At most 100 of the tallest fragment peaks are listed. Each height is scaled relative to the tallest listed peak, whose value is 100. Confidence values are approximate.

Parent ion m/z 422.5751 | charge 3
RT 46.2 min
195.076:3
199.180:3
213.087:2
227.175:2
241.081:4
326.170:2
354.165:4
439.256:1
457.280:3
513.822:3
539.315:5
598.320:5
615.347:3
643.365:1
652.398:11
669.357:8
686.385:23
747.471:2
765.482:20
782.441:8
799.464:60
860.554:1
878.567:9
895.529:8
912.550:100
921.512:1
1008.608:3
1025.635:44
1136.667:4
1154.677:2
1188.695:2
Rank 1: (-17.03)-QEILLAHRRF
Confidence: very strong
PTMs: cyclisation to pyroglutamate on the N-terminus
Calculated monoisotopic mass: 1264.7040 Da
Explained intensity: 82%
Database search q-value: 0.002
From protein: Calcium and integrin-binding protein 1 (CIB1, Q99828)
Location: 25-34
Observed mass: 1264.703 Da
Peak annotations: [(199.18, "IL-CO internal"), (213.09, "a2"), (227.18, "IL internal"), (241.08, "b2"), (326.17, "a3"), (354.17, "b3"), (598.32, "y4-NH3"), (615.35, "y4"), (669.36, "y5-NH3"), (686.39, "y5"), (782.44, "y6-NH3"), (799.46, "y6"), (895.53, "y7-NH3"), (912.55, "y7"), (1008.61, "y8-NH3"), (1025.64, "y8"), (1136.67, "y9-H2O"), (1154.68, "y9")]

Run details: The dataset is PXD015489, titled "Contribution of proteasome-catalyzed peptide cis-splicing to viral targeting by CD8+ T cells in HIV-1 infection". The sample material stems from Homo sapiens. The sample: strain: C8166; material: T cell line cells; treatment: uninfected; extract: HLA class I-bound peptides (W6/32 immunoprecipitation). No protease was used to prepare these peptides. Note that the instrument was Orbitrap Fusion Lumos.